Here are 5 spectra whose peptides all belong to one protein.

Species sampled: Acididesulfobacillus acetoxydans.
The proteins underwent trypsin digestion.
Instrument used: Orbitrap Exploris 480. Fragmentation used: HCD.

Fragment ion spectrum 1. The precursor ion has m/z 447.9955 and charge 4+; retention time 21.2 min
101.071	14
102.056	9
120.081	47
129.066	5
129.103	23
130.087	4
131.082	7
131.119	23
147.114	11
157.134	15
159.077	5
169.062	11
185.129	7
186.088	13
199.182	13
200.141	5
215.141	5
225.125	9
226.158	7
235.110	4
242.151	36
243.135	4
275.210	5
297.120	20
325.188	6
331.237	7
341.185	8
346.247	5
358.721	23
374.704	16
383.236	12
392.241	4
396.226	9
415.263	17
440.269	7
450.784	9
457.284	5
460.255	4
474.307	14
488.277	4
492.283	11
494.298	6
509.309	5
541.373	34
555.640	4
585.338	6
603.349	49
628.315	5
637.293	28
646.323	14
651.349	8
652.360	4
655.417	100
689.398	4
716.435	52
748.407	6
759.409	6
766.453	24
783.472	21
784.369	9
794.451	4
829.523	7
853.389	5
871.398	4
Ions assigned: 147.114 (y1); 275.210 (y2); 346.247 (y3); 474.307 (y4); 603.349 (y5); 716.435 (y6); 358.721 (y6++); 829.523 (y7); 415.263 (y7++); 450.784 (y8++); 494.298 (y9++); 689.398 (y12++); 492.283 (y13+++); 129.103 (y1-H2O); 130.087 (y1-NH3); 457.284 (y4-NH3); 585.338 (y5-H2O); 169.062 (b2-H2O); 297.120 (b3-H2O); 637.293 (b6-H2O); 784.369 (b7-H2O); 871.398 (b8-H2O); 102.056 (a1); 159.077 (a2); 157.134 (int AI-CO); 185.129 (int AI); 186.088 (int GQ); 200.141 (int AK); 215.141 (int IE-CO); 225.125 (int IE-H2O); 226.158 (int PK); 235.110 (int FS); 243.135 (int IE); 341.185 (int PKD); 646.323 (int PKDFSA); 101.071 (imm. Q); 120.081 (imm. F)
What it could be:
1. EGQPKDFSAIIEQAKK - 99%
Probable second peptide in the scan: LQNPLALK (2+, m/z 448.78): 242.151 (b2); 331.237 (y3); 541.373 (y5); 655.417 (y6); 783.472 (y7)

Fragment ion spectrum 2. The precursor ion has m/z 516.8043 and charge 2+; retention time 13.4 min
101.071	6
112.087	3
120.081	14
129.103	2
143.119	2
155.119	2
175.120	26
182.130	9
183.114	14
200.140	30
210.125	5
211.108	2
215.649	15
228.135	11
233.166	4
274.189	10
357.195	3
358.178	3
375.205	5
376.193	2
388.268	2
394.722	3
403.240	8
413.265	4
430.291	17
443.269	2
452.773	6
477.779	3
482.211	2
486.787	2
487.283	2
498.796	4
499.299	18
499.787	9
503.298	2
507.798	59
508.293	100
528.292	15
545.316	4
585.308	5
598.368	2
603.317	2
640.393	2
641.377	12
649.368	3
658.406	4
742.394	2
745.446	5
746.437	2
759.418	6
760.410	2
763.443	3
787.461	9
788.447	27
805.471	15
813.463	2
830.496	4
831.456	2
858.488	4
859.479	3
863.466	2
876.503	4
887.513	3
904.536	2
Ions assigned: 175.120 (y1); 274.189 (y2); 430.291 (y3); 545.316 (y4); 658.406 (y5); 805.471 (y6); 403.240 (y6++); 904.536 (y7); 452.773 (y7++); 228.135 (b2); 375.205 (b3); 603.317 (b5); 759.418 (b6); 858.488 (b7); 413.265 (y3-NH3); 528.292 (y4-NH3); 640.393 (y5-H2O); 641.377 (y5-NH3); 787.461 (y6-H2O); 788.447 (y6-NH3); 394.722 (y6-NH3++); 887.513 (y7-NH3); 210.125 (b2-H2O); 211.108 (b2-NH3); 357.195 (b3-H2O); 358.178 (b3-NH3); 585.308 (b5-H2O); 742.394 (b6-NH3); 101.071 (a1); 200.140 (a2); 830.496 (a7); 507.798 (p-H2O++); 508.293 (p-NH3++); 112.087 (imm. R-NH3); 120.081 (imm. F)
What it could be:
1. QVFIDRVR - 99%

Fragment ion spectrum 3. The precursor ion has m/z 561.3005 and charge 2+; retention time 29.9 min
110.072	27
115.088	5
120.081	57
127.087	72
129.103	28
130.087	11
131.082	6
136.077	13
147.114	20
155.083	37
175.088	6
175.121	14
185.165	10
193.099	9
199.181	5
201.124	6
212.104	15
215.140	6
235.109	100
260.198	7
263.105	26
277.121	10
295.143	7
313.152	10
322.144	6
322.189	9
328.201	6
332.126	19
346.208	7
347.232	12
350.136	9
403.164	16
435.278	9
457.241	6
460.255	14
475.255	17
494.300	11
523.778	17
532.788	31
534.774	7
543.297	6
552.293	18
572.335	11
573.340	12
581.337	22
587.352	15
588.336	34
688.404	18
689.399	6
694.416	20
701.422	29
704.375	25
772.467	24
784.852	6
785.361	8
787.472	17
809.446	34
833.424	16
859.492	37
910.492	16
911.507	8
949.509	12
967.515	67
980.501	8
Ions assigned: 147.114 (y1); 346.208 (y3); 475.255 (y4); 588.336 (y5); 701.422 (y6); 772.467 (y7); 859.492 (y8); 263.105 (b2); 350.136 (b3); 129.103 (y1-H2O); 130.087 (y1-NH3); 201.124 (y2-NH3); 328.201 (y3-H2O); 457.241 (y4-H2O); 332.126 (b3-H2O); 403.164 (b4-H2O); 235.109 (a2); 322.144 (a3); 552.293 (p-H2O++); 120.081 (imm. F)
What it could be:
1. DFSAIIEQAK - 99%

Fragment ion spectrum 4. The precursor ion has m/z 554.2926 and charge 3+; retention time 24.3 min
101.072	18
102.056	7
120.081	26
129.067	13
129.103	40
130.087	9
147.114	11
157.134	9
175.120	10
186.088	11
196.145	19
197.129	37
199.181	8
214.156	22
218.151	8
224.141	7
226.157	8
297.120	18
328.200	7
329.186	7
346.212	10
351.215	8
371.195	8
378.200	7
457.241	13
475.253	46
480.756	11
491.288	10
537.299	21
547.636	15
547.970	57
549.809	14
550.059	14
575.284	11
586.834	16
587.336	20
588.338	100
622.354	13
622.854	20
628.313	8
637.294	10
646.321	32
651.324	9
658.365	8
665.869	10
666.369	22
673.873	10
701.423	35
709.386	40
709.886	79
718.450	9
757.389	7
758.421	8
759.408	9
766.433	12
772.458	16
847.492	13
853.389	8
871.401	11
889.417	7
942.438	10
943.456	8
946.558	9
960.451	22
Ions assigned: 147.114 (y1); 218.151 (y2); 346.212 (y3); 475.253 (y4); 588.338 (y5); 701.423 (y6); 351.215 (y6++); 772.458 (y7); 673.873 (y12++); 889.417 (b8); 960.451 (b9); 129.103 (y1-H2O); 130.087 (y1-NH3); 328.200 (y3-H2O); 329.186 (y3-NH3); 457.241 (y4-H2O); 297.120 (b3-H2O); 637.294 (b6-H2O); 871.401 (b8-H2O); 942.438 (b9-H2O); 102.056 (a1); 371.195 (int IEQ); 575.284 (int PKDFS); 646.321 (int PKDFSA); 101.072 (imm. Q); 120.081 (imm. F)
What it could be:
1. EGQPKDFSAIIEQAK - 99%
Probable second peptide in the scan: QIANNAGKEGSVVVEKVLSSGK (4+, m/z 554.31): 378.200 (y4); 491.288 (y5); 718.450 (y7); 847.492 (y8); 946.558 (y9)

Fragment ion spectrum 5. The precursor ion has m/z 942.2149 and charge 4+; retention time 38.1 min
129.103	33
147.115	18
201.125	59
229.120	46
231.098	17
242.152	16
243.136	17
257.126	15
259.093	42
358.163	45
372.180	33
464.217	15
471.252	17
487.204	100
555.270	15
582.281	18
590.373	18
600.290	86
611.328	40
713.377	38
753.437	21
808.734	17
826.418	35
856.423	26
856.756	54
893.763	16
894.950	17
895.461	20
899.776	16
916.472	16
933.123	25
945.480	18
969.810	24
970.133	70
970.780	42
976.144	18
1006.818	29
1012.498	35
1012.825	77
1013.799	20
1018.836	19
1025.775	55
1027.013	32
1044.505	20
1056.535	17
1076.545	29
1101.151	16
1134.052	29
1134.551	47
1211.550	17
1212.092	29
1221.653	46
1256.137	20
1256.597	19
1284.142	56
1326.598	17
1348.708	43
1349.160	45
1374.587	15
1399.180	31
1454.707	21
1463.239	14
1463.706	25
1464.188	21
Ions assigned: 147.115 (y1); 590.373 (y5); 753.437 (y6); 1221.653 (y10); 611.328 (y10++); 826.418 (y14++); 894.950 (y15++); 945.480 (y16++); 1027.013 (y17++); 1076.545 (y18++); 1134.052 (y19++); 1212.092 (y21++); 1284.142 (y23++); 856.423 (y23+++); 1399.180 (y25++); 933.123 (y25+++); 229.120 (b2); 358.163 (b3); 487.204 (b4); 600.290 (b5); 713.377 (b6); 1256.597 (b11); 129.103 (y1-H2O); 1454.707 (y26-NH3++); 582.281 (b5-H2O); 1326.598 (b12-NH3); 201.125 (a2); 231.098 (int TE); 242.152 (int LQ); 243.136 (int LE); 257.126 (int QQ); 259.093 (int EE); 372.180 (int LEE); 856.756 (y23+++ isotope); 1134.551 (y19++ isotope)
What it could be:
1. DLEELLQQTEGSGVDVYTHGEMLPAHYYPAFKK - 99%

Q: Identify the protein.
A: Hydroxylamine reductase (hcp, A0A8S0W699).

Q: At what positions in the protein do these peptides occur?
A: QVFIDRVR (80-87), DLEELLQQTEGSGVDVYTHGEMLPAHYYPAFKK (247-279), EGQPKDFSAIIEQAK (342-356), EGQPKDFSAIIEQAKK (342-357), DFSAIIEQAK (347-356).

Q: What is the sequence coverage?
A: They account for 57 of the protein's 549 residues (10%).